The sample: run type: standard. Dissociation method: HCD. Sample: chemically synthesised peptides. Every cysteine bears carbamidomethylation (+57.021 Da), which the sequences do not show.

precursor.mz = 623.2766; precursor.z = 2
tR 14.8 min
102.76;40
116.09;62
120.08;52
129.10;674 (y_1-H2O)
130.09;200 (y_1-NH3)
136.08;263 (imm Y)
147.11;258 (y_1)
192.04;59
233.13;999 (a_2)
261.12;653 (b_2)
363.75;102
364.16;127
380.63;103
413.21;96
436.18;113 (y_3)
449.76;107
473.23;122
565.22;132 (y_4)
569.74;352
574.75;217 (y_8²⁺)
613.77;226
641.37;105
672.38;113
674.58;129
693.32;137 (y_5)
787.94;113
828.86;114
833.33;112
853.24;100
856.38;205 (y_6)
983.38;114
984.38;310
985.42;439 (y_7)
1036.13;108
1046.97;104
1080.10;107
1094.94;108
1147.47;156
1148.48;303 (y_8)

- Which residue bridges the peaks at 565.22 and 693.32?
  Taking the difference yields 128.10, in agreement with lysine (K), residue mass 128.09.

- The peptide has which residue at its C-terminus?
  It is lysine (K).

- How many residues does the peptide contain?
  9 amino acid residues.

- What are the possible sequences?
  PYEYKECEK
Estimated probability: 0.99

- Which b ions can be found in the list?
  b2.